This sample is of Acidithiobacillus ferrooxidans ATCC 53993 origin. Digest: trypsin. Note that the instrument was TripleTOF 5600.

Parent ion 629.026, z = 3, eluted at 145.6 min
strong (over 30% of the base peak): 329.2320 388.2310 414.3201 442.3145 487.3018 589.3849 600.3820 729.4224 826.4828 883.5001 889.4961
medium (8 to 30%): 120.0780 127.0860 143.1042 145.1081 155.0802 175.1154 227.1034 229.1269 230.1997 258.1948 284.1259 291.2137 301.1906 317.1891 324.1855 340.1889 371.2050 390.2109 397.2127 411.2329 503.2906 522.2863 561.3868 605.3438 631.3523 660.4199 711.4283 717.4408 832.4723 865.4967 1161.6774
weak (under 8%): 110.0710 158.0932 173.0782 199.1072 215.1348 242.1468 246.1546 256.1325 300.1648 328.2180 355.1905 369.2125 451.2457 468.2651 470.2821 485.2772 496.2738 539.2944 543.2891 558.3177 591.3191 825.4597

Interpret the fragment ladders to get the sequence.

With m/z 629.026 and charge 3+, the precursor has a neutral mass of 1884.056 Da.

y ions in order from the C-terminus, measured from water plus a proton (19.018):
y2 246.1546: +227.1368 = a gap that could be A + R, or L/I + N, or Q + V
y3 317.1891: +71.0345 = A
y4 388.2310: +71.0419 = A
y5 487.3018: +99.0708 = V
y6 600.3820: +113.0802 = L/I
y7 729.4224: +129.0404 = E
y8 826.4828: +97.0604 = P
y9 883.5001: +57.0173 = G
From the last y ion up to MH+: 1001.56 = a stretch that the mass alone does not identify

b ions in order from the N-terminus, measured from a proton (1.007):
b1 258.1948: +257.1875 = L/I with the terminal +144.10
b2 329.2320: +71.0372 = A
b3 442.3145: +113.0825 = L/I
b4 589.3849: +147.0704 = F
b5 660.4199: +71.0350 = A
b6 717.4408: +57.0209 = G
b7 832.4723: +115.0315 = D
b8 889.4961: +57.0238 = G

Joining the ladders at b 889.4961 and y 883.5001: 113.07 = L/I

The steps fix (itraq4)-LALFAGDGLGPELVAA<227.1368>, where a mass stands for residues that they leave open. Mass does not tell L from I, so L stands for either.

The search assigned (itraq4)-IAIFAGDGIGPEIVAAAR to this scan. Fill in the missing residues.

AR weighs 227.138, for the gap of 227.1368.
Peptide mass: 1884.059 Da (calculated).

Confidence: confident, 99%
Assigned peaks: {"246.15": "y2 +AR", "317.19": "y3 +A", "388.23": "y4 +A", "487.30": "y5 +V", "600.38": "y6 +I", "729.42": "y7 +E", "826.48": "y8 +P", "883.50": "y9 +G", "258.19": "b1 +(itraq4)-I", "329.23": "b2 +A", "442.31": "b3 +I", "589.38": "b4 +F", "660.42": "b5 +A", "717.44": "b6 +G", "832.47": "b7 +D", "889.50": "b8 +G", "158.09": "y1-NH3", "229.13": "y2-NH3", "300.16": "y3-NH3", "371.21": "y4-NH3", "711.43": "y7-H2O", "865.50": "y9-H2O", "230.20": "a1", "414.32": "a3", "561.39": "a4", "127.09": "int(GP-CO)", "155.08": "int(GP)", "199.11": "int(PE-CO)", "227.10": "int(PE)", "284.13": "int(GPE)", "340.19": "int(PEI)", "120.08": "Imm-F", "145.11": "whole tag"}